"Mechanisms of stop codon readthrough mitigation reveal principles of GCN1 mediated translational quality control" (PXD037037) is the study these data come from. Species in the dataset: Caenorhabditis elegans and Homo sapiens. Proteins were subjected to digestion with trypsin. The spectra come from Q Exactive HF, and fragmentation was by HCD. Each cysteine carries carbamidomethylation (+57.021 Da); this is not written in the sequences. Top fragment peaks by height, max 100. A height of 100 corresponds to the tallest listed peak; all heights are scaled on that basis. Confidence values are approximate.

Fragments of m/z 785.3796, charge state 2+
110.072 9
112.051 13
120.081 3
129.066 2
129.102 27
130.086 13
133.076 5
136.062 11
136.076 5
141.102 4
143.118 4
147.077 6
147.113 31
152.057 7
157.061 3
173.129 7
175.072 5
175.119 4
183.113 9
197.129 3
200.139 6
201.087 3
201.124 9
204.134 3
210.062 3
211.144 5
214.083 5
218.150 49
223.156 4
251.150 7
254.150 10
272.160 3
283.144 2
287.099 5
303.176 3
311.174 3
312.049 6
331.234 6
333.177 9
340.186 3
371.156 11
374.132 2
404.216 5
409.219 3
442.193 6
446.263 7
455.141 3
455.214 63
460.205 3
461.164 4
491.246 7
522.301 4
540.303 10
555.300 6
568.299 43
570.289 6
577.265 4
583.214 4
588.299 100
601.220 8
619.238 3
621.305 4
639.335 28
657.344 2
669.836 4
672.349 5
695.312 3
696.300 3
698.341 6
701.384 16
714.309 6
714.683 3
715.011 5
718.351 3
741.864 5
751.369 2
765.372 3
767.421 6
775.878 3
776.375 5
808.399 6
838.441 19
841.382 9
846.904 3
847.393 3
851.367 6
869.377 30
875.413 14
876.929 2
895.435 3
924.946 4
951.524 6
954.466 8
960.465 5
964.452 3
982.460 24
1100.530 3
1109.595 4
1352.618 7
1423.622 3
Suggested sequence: SSGGGDGTIHIPSADAK (99%)
Theoretical neutral mass: 1568.7431 Da
Error: +1.0 ppm
Cleavages seen: 13 of 16
Precursor neutral mass: 1568.745 Da
Explained peaks:
immonium H: 110.072
y1-H2O+: 129.102
y1-NH3+: 130.086
a2+: 147.077
y1+: 147.113
b2-H2O+: 157.061
b2+: 175.072
y2-H2O+: 200.139
y2-NH3+: 201.124
internal IP: 211.144
b3-H2O+: 214.083
y2+: 218.150
internal IH-CO: 223.156
internal IH: 251.150
internal GTI-H2O: 254.150
internal GTI: 272.160
internal GGGD: 287.099
y3+: 333.177
internal PSAD: 371.156
y4+: 404.216
internal GTIH: 409.219
internal PSADA: 442.193
b6+: 461.164
y5+: 491.246
y11++: 555.300
y6-H2O+: 570.289
y6+: 588.299
b8-H2O+: 601.220
b8+: 619.238
y14++: 669.836
y15++: 698.341
y7+: 701.384
b9-H2O+: 714.309
y16++: 741.864
precursor-H2O++: 776.375
y8+: 838.441
a10+: 841.382
b10-H2O+: 851.367
b10+: 869.377
y9+: 951.524
a11+: 954.466
b11-H2O+: 964.452
b11+: 982.460
y11+: 1109.595
b15+: 1352.618